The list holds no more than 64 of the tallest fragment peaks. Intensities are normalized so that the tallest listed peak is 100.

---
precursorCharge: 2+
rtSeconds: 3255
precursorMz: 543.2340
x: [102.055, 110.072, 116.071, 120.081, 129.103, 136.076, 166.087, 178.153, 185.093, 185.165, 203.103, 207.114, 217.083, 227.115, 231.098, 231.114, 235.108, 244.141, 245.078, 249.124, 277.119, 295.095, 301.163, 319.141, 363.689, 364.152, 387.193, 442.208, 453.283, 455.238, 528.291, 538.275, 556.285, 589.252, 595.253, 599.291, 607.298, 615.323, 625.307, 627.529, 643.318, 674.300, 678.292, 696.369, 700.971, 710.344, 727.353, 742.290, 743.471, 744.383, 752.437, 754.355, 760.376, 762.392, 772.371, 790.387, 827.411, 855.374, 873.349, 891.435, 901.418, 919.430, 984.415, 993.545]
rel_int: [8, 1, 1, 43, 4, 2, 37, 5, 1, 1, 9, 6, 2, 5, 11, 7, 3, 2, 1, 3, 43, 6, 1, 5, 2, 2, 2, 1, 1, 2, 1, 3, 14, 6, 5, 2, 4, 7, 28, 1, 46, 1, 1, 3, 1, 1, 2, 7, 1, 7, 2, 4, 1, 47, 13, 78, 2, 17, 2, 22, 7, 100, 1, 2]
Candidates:
1) TELM[+15.9949]FEHY [99%]
Molecular formula: C49H68N10O16S
Calculated mass: 1084.4535 Da
Intensity explained: 17%
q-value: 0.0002
Neutral mass: 1084.453 Da
Peak identities: imm E (102.055) | imm H (110.072) | imm F (120.081) | imm Y (136.076) | a2 (203.103) | b2 (231.098) | y2 (319.141) | y4 (595.253) | y5-64 (678.292) | y5 (742.290) | y6 (855.374) | y7 (984.415)

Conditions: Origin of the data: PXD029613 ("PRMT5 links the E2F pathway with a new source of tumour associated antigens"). Sample organism: Homo sapiens. Recorded for this sample: strain: HCT116; material: colon cancer cells. The experiment did not involve protease digestion of the sample. The mass spectrometer used for acquisition was Orbitrap Fusion Lumos.